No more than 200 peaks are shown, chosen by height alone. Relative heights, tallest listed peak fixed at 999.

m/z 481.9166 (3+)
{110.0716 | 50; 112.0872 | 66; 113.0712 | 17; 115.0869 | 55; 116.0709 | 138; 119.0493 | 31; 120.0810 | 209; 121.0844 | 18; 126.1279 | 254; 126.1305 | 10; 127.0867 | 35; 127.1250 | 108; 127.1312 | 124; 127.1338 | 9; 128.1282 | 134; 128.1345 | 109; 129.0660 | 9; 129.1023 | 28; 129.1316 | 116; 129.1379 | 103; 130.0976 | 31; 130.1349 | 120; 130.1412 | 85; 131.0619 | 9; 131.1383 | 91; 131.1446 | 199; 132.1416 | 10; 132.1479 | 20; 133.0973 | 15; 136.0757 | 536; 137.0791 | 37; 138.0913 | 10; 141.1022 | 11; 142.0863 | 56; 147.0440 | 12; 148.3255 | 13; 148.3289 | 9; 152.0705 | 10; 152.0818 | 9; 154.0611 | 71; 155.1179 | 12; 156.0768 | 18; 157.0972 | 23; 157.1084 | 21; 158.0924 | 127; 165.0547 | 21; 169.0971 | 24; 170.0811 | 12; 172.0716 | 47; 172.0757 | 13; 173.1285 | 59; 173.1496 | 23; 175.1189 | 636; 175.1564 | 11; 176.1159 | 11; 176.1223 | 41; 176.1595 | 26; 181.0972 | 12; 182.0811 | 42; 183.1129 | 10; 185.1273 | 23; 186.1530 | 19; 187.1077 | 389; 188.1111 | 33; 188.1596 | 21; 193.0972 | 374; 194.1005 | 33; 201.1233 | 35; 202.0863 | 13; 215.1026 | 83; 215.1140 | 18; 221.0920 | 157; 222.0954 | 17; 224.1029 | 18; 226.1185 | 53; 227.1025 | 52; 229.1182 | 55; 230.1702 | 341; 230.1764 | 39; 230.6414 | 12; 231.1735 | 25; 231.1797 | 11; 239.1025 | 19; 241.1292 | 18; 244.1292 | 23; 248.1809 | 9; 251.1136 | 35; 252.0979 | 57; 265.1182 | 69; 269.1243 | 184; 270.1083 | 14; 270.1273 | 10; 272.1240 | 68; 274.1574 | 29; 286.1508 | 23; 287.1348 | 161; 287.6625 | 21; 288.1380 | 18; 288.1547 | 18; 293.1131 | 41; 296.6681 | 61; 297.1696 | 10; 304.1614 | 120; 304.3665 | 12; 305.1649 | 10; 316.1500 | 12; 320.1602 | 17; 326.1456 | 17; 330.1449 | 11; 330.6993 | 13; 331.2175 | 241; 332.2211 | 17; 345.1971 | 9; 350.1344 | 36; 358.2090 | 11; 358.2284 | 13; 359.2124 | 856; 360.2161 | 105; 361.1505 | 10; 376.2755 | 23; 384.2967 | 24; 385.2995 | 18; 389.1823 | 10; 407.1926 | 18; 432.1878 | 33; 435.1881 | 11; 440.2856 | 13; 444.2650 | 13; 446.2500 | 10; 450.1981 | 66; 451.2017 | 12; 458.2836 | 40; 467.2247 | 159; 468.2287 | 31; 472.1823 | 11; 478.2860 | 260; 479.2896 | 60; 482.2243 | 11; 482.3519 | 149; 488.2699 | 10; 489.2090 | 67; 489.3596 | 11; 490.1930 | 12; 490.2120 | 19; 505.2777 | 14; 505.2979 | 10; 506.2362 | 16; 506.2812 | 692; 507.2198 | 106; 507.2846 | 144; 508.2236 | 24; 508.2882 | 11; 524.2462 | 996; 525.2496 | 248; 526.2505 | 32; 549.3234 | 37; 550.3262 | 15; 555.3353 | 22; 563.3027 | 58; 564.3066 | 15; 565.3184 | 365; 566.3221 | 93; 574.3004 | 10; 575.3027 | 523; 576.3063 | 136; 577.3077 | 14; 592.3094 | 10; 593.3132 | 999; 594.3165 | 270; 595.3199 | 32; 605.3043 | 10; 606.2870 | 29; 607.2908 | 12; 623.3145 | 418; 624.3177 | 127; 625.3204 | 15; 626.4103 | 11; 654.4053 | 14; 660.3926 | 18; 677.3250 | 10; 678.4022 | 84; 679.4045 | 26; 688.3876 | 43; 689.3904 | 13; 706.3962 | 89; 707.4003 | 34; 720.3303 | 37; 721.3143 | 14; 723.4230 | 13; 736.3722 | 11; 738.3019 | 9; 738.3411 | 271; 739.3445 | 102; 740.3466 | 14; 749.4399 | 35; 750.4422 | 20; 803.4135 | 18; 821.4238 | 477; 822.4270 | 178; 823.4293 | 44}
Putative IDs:
* [TMT6plex]-EFSIDVGYER 99%
Theoretical neutral mass: 1442.7244 Da
Bonds covered: 9 of 9
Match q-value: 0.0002
From protein: Actin-related protein 3 (ACTR3, P61158)
Residues: 266-275
Species: Homo sapiens
Neutral mass: 1442.728 Da
Order not shown by the fragments: none
Ion assignments: {"593.3132": "b3", "524.2462": "y4", "359.2124": "b1", "506.2812": "b2", "175.1189": "y1", "136.0757": "Imm-Y", "575.3027": "b3-18", "821.4238": "b5", "623.3145": "y5", "187.1077": "internal DV-28", "193.0972": "internal GY-28", "565.3184": "a3", "230.1702": "cleaved tag", "738.3411": "y6", "594.3165": "b3 13C", "478.2860": "a2", "126.1279": "reporter ion", "525.2496": "y4 13C", "331.2175": "a1", "120.0810": "Imm-F", "131.1446": "reporter ion", "822.4270": "b5 13C", "287.1348": "y2-17", "467.2247": "y3", "221.0920": "internal GY", "507.2846": "b2 13C", "576.3063": "b3-18 13C", "128.1282": "reporter ion", "624.3177": "y5 13C", "158.0924": "y1-17", "127.1312": "reporter ion", "304.1614": "y2", "130.1349": "reporter ion", "129.1316": "reporter ion", "128.1345": "reporter ion", "127.1250": "reporter ion", "507.2198": "y4-17", "360.2161": "b1 13C", "129.1379": "reporter ion", "739.3445": "y6 13C", "566.3221": "a3 13C", "131.1383": "reporter ion", "706.3962": "b4", "130.1412": "reporter ion", "678.4022": "a4", "215.1026": "internal DV", "265.1182": "internal YE-28", "272.1240": "internal DVG", "450.1981": "y3-17", "112.0872": "Imm-R-17", "479.2896": "a2 13C", "173.1285": "internal SI-28", "229.1182": "internal ID", "823.4293": "b5 13C2", "688.3876": "b4-18", "293.1131": "internal YE", "176.1223": "y1 13C", "720.3303": "y6-18", "137.0791": "Imm-Y 13C", "350.1344": "internal GYE", "201.1233": "internal SI", "707.4003": "b4 13C", "194.1005": "internal GY-28 13C", "188.1111": "internal DV-28 13C", "595.3199": "b3 13C2", "526.2505": "y4 13C2", "468.2287": "y3 13C", "606.2870": "y5-17", "129.1023": "internal VG-28", "679.4045": "a4 13C", "231.1735": "cleaved tag 13C", "508.2236": "y4-17 13C", "157.0972": "internal VG", "286.1508": "y2-18", "157.1084": "y1-18", "132.1479": "reporter ion 13C", "803.4135": "b5-18", "121.0844": "Imm-F 13C", "288.1380": "y2-17 13C", "320.1602": "internal VGY", "222.0954": "internal GY 13C", "332.2211": "a1 13C", "506.2362": "y4-18", "625.3204": "y5 13C2", "740.3466": "y6 13C2", "721.3143": "y6-17", "577.3077": "b3-18 13C2", "689.3904": "b4-18 13C", "607.2908": "y5-17 13C", "316.1500": "internal SID", "451.2017": "y3-17 13C", "508.2882": "b2 13C2", "435.1881": "internal DVGY", "305.1649": "y2 13C", "605.3043": "y5-18", "126.1305": "reporter ion", "132.1416": "reporter ion 13C", "183.1129": "internal SI-18", "488.2699": "b2-18", "127.1338": "reporter ion"}

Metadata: Sample from Homo sapiens. Experimental condition: run type: fraction series; material: cells; fraction: 2. The digesting enzyme was trypsin. Mass spectrometer: Q Exactive HF. Fragmentation method: HCD.